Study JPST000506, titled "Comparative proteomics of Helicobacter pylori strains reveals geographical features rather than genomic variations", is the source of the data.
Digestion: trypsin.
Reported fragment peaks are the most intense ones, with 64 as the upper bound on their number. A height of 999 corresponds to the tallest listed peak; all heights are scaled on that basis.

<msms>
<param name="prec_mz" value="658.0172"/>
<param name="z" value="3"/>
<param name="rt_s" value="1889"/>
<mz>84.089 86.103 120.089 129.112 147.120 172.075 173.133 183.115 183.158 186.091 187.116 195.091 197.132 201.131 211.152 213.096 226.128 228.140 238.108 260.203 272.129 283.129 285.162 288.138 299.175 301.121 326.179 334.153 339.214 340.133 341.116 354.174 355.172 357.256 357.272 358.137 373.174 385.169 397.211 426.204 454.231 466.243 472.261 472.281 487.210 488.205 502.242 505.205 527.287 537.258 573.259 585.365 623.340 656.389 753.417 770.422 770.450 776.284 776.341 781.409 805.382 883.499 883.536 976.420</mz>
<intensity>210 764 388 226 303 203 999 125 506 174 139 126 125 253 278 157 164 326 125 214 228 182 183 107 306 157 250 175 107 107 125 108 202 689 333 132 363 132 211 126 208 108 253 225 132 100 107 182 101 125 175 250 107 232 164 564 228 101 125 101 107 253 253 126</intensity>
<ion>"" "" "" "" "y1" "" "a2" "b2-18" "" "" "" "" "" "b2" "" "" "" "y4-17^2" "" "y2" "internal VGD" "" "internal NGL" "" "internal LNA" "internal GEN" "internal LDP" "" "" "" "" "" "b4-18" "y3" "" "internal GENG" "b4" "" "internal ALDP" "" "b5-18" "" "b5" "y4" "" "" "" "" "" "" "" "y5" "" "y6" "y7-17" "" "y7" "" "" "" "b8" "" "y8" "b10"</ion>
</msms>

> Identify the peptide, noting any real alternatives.
  TVGDVFGENGLLNALDPIK	very high

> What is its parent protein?
Toxin (F7218_05675, A0A7K1P1H8, Helicobacter pylori), residues 2213 to 2231 (other genes whose proteins hold it: 24).

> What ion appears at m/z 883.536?
m/z 883.536 is y8: the last 8 residues (LNALDPIK), charge 1+.

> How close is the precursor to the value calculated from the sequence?
The deviation from the calculated m/z of 658.0177 is -0.8 ppm.